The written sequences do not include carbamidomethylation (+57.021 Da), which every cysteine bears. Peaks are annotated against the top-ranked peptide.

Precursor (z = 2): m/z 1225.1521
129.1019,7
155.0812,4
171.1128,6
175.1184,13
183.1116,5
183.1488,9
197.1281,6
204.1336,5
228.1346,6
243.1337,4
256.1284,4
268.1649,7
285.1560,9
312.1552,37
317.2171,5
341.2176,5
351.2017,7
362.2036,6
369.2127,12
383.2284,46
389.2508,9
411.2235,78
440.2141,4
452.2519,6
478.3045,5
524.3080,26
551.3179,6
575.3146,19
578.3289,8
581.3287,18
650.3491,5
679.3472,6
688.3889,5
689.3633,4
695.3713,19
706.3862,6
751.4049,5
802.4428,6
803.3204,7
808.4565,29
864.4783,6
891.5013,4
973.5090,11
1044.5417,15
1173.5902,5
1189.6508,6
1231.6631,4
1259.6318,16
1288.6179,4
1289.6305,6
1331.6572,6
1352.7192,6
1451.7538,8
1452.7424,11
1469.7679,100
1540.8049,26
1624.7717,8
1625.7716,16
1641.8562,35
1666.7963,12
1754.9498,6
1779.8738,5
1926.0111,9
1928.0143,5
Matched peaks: 1469.7679 [y14], 411.2235 [b4], 383.2284 [a4], 312.1552 [b3], 1641.8562 [y16], 808.4565 [b8], 1540.8049 [y15], 524.3080 [b5], 695.3713 [b7], 575.3146 [y5], 581.3287 [b6], 1259.6318 [y12], 1044.5417 [y10], 175.1184 [y1], 369.2127 [internal APLS], 1452.7424 [y14-NH3], 973.5090 [y9], 1926.0111 [y19], 389.2508 [y3], 285.1560 [internal LGN], 1451.7538 [y14-H2O], 171.1128 [internal LG], 228.1346 [internal NI], 802.4428 [y7], 197.1281 [b2], 1754.9498 [y17], 891.5013 [b9-H2O]
What it could be:
#1 (+26.02)-LGDVLGNITAPLSQAGNNIGETIR [very likely, 90%]
PTMs: an acetaldehyde adduct on the N-terminus
Backbone bonds with an ion: 16 of 23
Neutral mass: 2448.290 Da
Stretches of unproven order: L1-G2, P11-L12, S13-Q14, G16-N17, N18-I19, G20-E21, T22-I23

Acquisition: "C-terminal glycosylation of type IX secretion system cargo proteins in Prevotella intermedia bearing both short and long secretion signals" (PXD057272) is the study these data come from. Sample source (organism): Prevotella intermedia ATCC 25611 = DSM 20706. The enzyme used for digestion was trypsin. Measurements were performed with Orbitrap Fusion Lumos as the instrument.